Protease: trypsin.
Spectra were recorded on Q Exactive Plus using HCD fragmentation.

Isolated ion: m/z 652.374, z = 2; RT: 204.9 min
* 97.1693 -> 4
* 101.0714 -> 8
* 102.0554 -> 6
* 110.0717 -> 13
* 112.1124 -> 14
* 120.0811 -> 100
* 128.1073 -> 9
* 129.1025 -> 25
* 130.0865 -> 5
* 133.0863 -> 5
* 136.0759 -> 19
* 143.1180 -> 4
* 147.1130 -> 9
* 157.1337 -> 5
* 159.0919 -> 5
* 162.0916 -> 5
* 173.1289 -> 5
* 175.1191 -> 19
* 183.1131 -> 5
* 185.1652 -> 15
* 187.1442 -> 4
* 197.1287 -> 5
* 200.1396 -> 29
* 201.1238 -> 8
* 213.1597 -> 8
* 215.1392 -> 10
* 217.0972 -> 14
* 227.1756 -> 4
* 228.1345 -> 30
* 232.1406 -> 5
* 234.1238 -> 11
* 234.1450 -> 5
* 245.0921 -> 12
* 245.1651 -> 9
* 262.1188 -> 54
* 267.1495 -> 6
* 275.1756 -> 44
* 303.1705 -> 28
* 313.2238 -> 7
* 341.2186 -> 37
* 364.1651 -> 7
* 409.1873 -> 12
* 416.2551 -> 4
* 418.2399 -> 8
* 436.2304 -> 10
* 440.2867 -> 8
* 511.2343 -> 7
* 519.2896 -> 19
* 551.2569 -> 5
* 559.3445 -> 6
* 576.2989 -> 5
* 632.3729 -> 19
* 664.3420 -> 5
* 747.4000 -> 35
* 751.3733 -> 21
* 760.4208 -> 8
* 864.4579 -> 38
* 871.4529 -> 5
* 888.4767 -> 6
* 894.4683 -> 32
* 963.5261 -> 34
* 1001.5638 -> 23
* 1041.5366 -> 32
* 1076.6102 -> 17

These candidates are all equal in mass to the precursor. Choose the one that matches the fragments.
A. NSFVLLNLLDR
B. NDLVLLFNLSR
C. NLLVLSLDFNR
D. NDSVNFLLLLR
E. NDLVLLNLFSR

Answer C: NLLVLSLDFNR.

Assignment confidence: 99%
Fragment annotation: F immonium at 120.0811, y1 at 175.1191, a2 at 200.1396, b2 at 228.1345, a3 at 313.2238, b3 at 341.2186, y3 at 436.2304, b4 at 440.2867, y4 at 551.2569, y5 at 664.3420, y6 at 751.3733, y7 at 864.4579, y8 at 963.5261, y9 at 1076.6102
Probably mixed in: FNFFDITSVGR, 2+, precursor 651.83. Ions: y2 at 232.1406, b2 at 262.1188, b3 at 409.1873, y4 at 418.2399, y5 at 519.2896, y6 at 632.3729, y7 at 747.4000, y8 at 894.4683, y9 at 1041.5366